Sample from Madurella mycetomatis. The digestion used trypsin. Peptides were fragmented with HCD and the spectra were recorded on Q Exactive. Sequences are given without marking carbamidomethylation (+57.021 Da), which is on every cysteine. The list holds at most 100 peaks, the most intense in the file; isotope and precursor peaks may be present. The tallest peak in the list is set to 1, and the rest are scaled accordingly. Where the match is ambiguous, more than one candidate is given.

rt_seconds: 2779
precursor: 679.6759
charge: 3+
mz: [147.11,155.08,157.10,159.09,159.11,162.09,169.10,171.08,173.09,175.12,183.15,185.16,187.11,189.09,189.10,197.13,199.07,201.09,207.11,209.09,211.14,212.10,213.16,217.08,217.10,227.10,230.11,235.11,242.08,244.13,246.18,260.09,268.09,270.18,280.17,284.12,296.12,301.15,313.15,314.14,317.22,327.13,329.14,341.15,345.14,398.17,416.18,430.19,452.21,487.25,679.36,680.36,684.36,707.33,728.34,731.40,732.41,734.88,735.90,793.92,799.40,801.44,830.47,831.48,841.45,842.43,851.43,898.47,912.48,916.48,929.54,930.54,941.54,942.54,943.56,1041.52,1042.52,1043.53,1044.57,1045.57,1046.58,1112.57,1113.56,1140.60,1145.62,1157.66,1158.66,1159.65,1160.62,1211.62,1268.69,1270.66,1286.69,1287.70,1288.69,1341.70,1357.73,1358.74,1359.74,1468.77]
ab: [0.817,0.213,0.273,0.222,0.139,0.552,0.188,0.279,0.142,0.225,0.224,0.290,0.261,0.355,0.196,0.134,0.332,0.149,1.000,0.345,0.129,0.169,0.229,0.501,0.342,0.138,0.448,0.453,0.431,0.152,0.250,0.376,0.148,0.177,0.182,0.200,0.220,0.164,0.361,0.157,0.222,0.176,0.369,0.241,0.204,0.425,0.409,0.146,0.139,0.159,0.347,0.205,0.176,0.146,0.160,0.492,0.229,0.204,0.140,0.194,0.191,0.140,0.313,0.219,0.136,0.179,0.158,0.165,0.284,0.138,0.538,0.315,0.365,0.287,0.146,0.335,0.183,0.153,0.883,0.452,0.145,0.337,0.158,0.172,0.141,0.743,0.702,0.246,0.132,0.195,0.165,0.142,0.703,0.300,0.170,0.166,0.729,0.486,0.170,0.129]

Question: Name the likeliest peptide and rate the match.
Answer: FSTDTQAEIDVVREEAVK (very strong, 99%)

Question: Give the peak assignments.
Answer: [(147.11, "y1+"), (159.11, "y3++"), (207.11, "a2+"), (217.10, "b2-H2O+"), (235.11, "b2+"), (246.18, "y2+"), (301.15, "internal TQA"), (317.22, "y3+"), (327.13, "internal DTQ-H2O"), (329.14, "internal QAE"), (345.14, "internal DTQ"), (416.18, "internal DTQA"), (430.19, "internal TQAE"), (731.40, "y6+"), (732.41, "y6+ 13C"), (734.88, "y13-NH3++"), (793.92, "y14++"), (830.47, "y7+"), (831.48, "y7+ 13C"), (842.43, "y15-H2O++"), (851.43, "y15++"), (929.54, "y8+"), (930.54, "y8+ 13C"), (1044.57, "y9+"), (1045.57, "y9+ 13C"), (1046.58, "y9+ 13C2"), (1157.66, "y10+"), (1158.66, "y10+ 13C"), (1159.65, "y10+ 13C2"), (1268.69, "y11-H2O+"), (1286.69, "y11+"), (1287.70, "y11+ 13C"), (1288.69, "y11+ 13C2"), (1357.73, "y12+"), (1358.74, "y12+ 13C"), (1359.74, "y12+ 13C2"), (1468.77, "y13-NH3+")]

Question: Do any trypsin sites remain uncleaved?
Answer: 1 found, after R13.